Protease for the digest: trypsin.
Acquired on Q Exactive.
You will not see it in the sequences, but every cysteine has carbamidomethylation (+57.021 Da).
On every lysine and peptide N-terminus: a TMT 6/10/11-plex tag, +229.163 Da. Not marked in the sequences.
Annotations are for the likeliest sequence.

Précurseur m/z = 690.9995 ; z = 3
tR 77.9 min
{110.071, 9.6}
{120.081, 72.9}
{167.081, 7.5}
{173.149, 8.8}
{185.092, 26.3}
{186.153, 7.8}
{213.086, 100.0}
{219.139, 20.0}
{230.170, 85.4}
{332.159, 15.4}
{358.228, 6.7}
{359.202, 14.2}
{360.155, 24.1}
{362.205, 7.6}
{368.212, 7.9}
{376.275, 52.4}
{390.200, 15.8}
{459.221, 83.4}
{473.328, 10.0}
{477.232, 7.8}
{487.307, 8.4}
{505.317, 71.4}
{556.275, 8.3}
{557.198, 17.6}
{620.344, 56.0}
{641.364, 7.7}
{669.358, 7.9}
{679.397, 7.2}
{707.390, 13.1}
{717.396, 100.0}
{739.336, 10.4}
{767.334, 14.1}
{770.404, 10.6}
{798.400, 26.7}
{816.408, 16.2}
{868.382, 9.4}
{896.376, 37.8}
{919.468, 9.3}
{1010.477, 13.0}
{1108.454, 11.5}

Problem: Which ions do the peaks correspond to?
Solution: 120.081 = F immonium, 185.092 = internal PD-CO, 213.086 = internal PD, 230.170 = cleaved tag, 359.202 = y4^2, 360.155 = internal PDF, 362.205 = a1, 376.275 = y1, 390.200 = b1, 459.221 = b2-H3PO4, 487.307 = y2-H2O, 505.317 = y2, 556.275 = b3-H3PO4, 557.198 = b2, 620.344 = y3, 669.358 = b4-H3PO4, 717.396 = y4, 739.336 = a4, 767.334 = b4, 798.400 = b5-H3PO4, 868.382 = a5, 896.376 = b5, 1010.477 = b7-H3PO4, 1108.454 = b7

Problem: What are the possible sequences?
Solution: CS[Phospho]PLEPDFVPDEK
Confidence: 0.99

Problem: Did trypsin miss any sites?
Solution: No site was missed.

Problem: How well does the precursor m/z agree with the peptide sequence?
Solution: m/z (calc) = 691.0002; error = -1.0 ppm.

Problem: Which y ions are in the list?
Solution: y1, y2, y3 and y4.